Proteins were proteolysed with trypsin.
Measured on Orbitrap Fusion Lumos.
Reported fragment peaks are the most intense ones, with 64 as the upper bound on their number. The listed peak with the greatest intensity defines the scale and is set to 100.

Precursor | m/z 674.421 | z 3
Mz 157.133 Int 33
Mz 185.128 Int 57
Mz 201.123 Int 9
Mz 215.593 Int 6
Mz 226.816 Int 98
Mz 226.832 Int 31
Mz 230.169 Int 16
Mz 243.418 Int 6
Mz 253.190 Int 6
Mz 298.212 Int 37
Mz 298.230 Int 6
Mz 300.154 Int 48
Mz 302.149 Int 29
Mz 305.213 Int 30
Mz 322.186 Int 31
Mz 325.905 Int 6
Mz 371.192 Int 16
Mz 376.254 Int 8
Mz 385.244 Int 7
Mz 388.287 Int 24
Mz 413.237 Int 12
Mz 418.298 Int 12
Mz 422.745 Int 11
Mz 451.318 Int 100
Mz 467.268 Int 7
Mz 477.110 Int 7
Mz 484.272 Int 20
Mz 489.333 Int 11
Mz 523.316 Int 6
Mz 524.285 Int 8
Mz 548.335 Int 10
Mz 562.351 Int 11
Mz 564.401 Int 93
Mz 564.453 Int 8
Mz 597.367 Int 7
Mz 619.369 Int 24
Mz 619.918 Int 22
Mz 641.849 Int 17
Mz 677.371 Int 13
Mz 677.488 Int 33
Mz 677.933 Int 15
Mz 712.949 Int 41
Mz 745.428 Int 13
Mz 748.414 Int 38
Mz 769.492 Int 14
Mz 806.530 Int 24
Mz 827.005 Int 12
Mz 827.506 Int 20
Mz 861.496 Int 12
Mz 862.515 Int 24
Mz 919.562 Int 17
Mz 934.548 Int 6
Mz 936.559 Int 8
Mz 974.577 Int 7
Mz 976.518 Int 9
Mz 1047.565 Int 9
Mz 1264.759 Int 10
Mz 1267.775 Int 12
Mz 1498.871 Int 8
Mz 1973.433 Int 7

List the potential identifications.
ALLADIADK[TMTpro]ELLK[TMTpro] (firm)

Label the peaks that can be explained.
a2 (157.133); b2 (185.128); b3 (298.212); int(LAD) (300.154); cleaved tag (305.213); int(ADIA) (371.192); int(LLAD) (413.237); y1 (451.318); b5 (484.272); int(DK[TMTpro]) (548.335); int(K[TMTpro]E) (562.351); y2 (564.401); int(ADK[TMTpro]) (619.369); y5++ (619.918); y3 (677.488); y7++ (712.949); int(ADK[TMTpro]E) (748.414); y8++ (769.492); y4 (806.530); y9++ (827.005); y9++ iso1 (827.506); y10++ (862.515)

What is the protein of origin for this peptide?
Polyribonucleotide nucleotidyltransferase (pnp, Q6MMS2), residues 278 to 290.